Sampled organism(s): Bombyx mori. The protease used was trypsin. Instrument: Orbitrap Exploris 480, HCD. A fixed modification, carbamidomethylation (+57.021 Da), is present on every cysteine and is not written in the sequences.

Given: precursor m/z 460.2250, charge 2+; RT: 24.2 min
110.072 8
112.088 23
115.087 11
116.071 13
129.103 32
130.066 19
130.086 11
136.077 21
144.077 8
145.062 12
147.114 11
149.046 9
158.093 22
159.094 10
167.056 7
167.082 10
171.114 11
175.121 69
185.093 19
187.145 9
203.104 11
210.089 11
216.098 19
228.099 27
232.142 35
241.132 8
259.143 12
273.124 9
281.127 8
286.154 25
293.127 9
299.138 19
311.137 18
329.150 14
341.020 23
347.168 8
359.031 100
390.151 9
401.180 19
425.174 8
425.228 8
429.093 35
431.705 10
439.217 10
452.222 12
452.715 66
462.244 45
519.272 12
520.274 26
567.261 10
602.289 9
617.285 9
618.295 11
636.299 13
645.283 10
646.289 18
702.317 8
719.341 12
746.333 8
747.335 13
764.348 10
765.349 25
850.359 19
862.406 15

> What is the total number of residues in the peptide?
A total of 7 residues.

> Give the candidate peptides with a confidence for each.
{"REDGWTR": "fairly high, 95%"}

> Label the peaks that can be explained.
immonium R-NH3 at 112.088, y1-NH3+ at 158.093, immonium W at 159.094, y1+ at 175.121, y2-NH3+ at 259.143, b2+ at 286.154, b3+ at 401.180, y3+ at 462.244, y4+ at 519.272

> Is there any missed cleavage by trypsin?
1 found, after R1.

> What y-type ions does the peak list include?
y1, y3 and y4.

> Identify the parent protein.
19.5 kDa heat shock protein (D2J4T8), residues 106 to 112 (not unique: other genes encoding it, 1).

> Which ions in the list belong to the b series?
b2 and b3.